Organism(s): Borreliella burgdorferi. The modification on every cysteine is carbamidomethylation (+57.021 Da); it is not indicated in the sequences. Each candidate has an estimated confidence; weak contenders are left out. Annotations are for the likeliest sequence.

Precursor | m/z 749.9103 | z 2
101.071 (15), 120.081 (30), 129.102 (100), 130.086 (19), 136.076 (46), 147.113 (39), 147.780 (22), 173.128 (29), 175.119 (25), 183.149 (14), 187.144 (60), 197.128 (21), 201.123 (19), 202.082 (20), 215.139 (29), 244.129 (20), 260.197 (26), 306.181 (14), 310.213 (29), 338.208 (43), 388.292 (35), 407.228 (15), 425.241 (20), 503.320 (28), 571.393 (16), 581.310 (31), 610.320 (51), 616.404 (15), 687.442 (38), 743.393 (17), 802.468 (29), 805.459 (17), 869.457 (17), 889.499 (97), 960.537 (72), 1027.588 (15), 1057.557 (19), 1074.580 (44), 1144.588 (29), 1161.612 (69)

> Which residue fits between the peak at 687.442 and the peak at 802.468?
The gap comes to 115.026. The residue that fits is aspartate (D), residue mass 115.027.

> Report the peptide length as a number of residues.
A total of 14 residues.

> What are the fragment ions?
129.102 y1-H2O, 130.086 y1-NH3, 147.113 y1, 173.128 int. IS-CO, 197.128 a2, 201.123 int. IS, 202.082 int. SN, 244.129 int. DK, 260.197 y2, 310.213 a3, 338.208 b3, 388.292 y3, 407.228 b4-H2O, 425.241 b4, 503.320 y4, 581.310 y11^2, 610.320 b6, 616.404 y5, 687.442 y6, 802.468 y7, 889.499 y8, 960.537 y9, 1057.557 y10-NH3, 1074.580 y10, 1144.588 y11-NH3, 1161.612 y11

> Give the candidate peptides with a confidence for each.
(-18.01)-ELISNASDAIDKLK
Confidence: 99%
Close rivals: -

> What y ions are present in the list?
y1, y2, y3, y4, y5, y6, y7, y8, y9, y10 and y11.

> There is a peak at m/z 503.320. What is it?
m/z 503.320, ion y4, the last 4 residues (DKLK), charge 1+.

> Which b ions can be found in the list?
b3, b4 and b6.